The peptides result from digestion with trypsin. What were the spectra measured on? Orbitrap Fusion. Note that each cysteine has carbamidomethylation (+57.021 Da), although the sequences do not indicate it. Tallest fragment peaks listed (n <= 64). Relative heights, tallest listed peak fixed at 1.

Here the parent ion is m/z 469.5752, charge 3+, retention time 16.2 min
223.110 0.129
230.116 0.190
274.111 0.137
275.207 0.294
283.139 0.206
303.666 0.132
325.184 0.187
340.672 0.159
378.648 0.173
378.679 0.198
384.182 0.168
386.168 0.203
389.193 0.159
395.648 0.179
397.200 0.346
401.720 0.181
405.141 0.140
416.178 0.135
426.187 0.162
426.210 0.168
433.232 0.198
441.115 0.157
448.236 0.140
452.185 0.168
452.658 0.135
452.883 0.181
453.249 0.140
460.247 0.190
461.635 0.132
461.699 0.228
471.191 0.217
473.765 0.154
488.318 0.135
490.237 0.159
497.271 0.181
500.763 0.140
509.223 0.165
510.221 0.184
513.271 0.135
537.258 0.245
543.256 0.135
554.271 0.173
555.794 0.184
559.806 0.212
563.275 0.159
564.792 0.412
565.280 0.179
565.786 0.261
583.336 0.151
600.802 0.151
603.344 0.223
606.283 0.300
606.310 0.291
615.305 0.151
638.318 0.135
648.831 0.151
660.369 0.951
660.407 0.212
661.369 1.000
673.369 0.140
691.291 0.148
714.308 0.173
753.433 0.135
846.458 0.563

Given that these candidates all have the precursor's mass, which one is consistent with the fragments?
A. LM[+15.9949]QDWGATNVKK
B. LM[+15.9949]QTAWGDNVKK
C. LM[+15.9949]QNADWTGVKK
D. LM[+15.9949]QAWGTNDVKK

LM[+15.9949]QTAWGDNVKK (B).

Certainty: 0.99
Ion assignments:
mz,ion
275.207,y2
386.168,int. GDNV
389.193,b3
488.318,y4
490.237,b4
497.271,b5-CH4SO
500.763,y9-H2O++
543.256,b5-H2O
564.792,y10-H2O++
565.280,y10-NH3++
603.344,y5
638.318,y11-H2O++
660.369,y6
846.458,y7